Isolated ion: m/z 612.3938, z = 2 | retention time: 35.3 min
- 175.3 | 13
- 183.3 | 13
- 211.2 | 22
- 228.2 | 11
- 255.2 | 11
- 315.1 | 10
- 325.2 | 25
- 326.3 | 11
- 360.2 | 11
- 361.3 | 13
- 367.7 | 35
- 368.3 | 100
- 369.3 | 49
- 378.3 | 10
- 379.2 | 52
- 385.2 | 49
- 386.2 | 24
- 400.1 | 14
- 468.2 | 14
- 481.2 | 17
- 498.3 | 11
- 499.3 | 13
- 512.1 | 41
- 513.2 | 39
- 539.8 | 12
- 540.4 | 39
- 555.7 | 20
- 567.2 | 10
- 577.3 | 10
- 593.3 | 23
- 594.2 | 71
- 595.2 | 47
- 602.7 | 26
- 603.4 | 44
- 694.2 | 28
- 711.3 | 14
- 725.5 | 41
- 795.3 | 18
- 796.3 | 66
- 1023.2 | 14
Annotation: b3 = 315.1; y3 = 379.2; a4 = 400.1; b5-H2O = 481.2; b5 = 499.3; y9++ = 512.1; y10++ = 555.7; b6-H2O = 594.2; p-H2O++ = 603.4; b7-NH3 = 694.2; b7 = 711.3; y6 = 725.5; y7 = 796.3
Assignment: LSNLALVK(+6.02)PEK(+6.02)
Match confidence: 99%
Chemical formula: C43[13C]12H98N14O16 | Explained intensity: 39% | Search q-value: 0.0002 | Organism: Mus musculus | Precursor neutral mass: 1222.773 Da

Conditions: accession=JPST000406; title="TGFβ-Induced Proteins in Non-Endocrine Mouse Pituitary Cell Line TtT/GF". Biological source: Mus musculus. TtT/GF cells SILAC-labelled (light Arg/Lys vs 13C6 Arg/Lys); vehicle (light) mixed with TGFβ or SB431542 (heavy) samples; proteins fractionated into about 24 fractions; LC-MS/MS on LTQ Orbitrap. Experimental condition: strain: TtT/GF; material: cultured cells; silac mix: vehicle (light) and SB431542 TGFβ receptor I inhibitor (heavy); fraction: fraction 22. The protease here was trypsin. Which instrument? LTQ Orbitrap. MS2 resolution: low (0.5 m/z tolerance).